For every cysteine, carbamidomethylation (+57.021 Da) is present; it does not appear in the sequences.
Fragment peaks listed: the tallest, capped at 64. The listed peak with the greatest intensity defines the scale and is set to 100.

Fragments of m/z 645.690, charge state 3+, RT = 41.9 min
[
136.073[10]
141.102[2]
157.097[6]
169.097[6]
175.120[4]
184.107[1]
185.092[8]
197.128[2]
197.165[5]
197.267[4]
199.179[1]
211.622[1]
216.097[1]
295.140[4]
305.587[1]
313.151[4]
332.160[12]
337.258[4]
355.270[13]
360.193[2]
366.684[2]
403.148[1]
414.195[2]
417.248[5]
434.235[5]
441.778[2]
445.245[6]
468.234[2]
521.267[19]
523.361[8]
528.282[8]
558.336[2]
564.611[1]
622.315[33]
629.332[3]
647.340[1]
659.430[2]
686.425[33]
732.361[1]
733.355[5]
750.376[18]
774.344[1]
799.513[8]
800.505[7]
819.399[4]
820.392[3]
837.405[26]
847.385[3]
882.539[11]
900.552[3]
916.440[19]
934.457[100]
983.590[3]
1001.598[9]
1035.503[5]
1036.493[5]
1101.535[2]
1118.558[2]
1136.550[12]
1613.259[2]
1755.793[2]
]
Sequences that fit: {"KLLPAYITTPSQTSTSAR": "firm, 99%"}
Bonds covered: 12 of 17
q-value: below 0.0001
From protein: Deoxycytidylate deaminase (SMACR_06538, A0A8S8ZYR3)
Organism: Sordaria macrospora
Marked peaks:
| m/z | ion |
|---|---|
| 136.073 | imm(Y) |
| 141.102 | internal PA-CO |
| 157.097 | internal PS-CO |
| 169.097 | internal PA |
| 175.120 | y1 |
| 185.092 | internal PS |
| 216.097 | internal SQ |
| 295.140 | internal PSQ-H2O |
| 313.151 | internal PSQ |
| 332.160 | internal PAY |
| 337.258 | b3-H2O |
| 355.270 | b3 |
| 366.684 | y7-H2O^2 |
| 414.195 | internal TPSQ |
| 434.235 | y4 |
| 441.778 | b8-H2O^2 |
| 445.245 | internal LPAY |
| 521.267 | y5 |
| 523.361 | b5 |
| 622.315 | y6 |
| 647.340 | internal PAYITT |
| 686.425 | b6 |
| 732.361 | y7-H2O |
| 733.355 | y7-NH3 |
| 750.376 | y7 |
| 799.513 | b7 |
| 819.399 | y8-H2O |
| 820.392 | y8-NH3 |
| 837.405 | y8 |
| 882.539 | b8-H2O |
| 900.552 | b8 |
| 916.440 | y9-H2O |
| 934.457 | y9 |
| 983.590 | b9-H2O |
| 1001.598 | b9 |
| 1035.503 | y10 |
| 1118.558 | y11-H2O |
| 1136.550 | y11 |

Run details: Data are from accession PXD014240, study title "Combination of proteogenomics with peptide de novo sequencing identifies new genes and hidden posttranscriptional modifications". The biological source of the sample is Sordaria macrospora. Sample details: strain: R19027 (wild type); genotype: wild type; genome: PRJNA391581; material: mycelium; time: 7 days; medium: BMM liquid medium; method: trypsin digestion, pH 8. Protease: trypsin.